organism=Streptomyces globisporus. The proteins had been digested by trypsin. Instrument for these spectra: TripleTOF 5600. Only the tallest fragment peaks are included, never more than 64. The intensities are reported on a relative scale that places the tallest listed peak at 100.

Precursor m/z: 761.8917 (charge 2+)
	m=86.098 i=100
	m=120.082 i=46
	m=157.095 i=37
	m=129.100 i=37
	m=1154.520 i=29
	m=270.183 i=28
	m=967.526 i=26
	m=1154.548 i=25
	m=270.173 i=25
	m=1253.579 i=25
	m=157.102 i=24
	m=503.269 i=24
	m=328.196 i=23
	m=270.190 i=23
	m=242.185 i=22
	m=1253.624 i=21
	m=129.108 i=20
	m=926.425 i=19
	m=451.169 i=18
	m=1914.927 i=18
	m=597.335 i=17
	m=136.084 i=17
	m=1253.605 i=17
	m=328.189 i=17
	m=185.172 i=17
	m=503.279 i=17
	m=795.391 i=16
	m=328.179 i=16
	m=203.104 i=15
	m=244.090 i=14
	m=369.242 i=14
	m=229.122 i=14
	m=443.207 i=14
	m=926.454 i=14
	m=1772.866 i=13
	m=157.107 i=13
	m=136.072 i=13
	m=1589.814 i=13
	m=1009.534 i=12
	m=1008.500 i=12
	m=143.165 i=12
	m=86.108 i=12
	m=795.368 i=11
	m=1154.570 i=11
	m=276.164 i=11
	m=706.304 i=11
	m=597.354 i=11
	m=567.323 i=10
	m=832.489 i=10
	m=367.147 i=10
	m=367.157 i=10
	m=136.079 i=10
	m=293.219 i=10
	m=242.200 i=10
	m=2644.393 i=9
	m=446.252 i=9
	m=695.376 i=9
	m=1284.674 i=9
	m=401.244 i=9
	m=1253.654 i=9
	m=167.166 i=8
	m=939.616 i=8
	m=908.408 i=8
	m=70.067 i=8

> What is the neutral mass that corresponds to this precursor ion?
A neutral mass of 1521.769 Da follows from (m/z − 1.00728) × 2.

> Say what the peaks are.
imm(L/I) (86.098), a1 (129.100), b1 (157.095), a2 (242.185), EGG internal (244.090), b2 (270.183), y4 (446.252), y5 (503.279), b5 (597.354), y7 (795.391), y8-18 (908.408), y8 (926.425), y10 (1154.548), y11 (1253.605)

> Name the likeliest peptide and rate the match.
[Carbamyl]-LIVDLMYEGGLEK - 90%

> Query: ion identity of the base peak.
The peak at m/z 86.098 belongs to imm(L/I), i.e. the immonium ion of leucine or isoleucine.

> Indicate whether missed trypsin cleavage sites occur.
No missed sites.

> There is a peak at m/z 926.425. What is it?
The ion y8 accounts for m/z 926.425: the last 8 residues (MYEGGLEK), charge 1+.